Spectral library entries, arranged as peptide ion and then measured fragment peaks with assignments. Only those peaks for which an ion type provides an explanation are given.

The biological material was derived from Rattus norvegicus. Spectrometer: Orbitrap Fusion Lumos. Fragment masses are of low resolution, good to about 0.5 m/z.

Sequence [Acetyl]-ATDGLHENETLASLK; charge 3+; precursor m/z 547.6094
129.12   89 = y1-H2O, 147.04   100 = y1, 187.13   41 = a2, 215.13   40 = b2, 260.17   63 = y2,
347.23   83 = y3, 418.28   85 = y4, 531.27   66 = y5, 571.20   92 = y10²⁺, 632.34   47 = y6,
656.62   70 = y12²⁺, 761.36   80 = y7, 875.43   43 = y8, 1004.49   66 = y9
Certainty: secure, 99%

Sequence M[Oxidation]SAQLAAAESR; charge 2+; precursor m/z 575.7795
175.06   48 = y1, 235.11   50 = b2, 262.08   38 = y2, 306.09   36 = b3, 434.11   20 = b4,
459.21   25 = y9²⁺, 462.21   29 = y4, 516.26   21 = y5-NH3, 533.21   50 = y5, 604.25   100 = y6,
605.13   29 = y6 M+1, 717.33   81 = y7, 718.40   26 = y7 M+1, 845.38   61 = y8, 846.38   28 = y8 M+1,
916.37   28 = y9, 917.42   21 = y9 M+1, 1003.48   24 = y10
Certainty: secure, 99%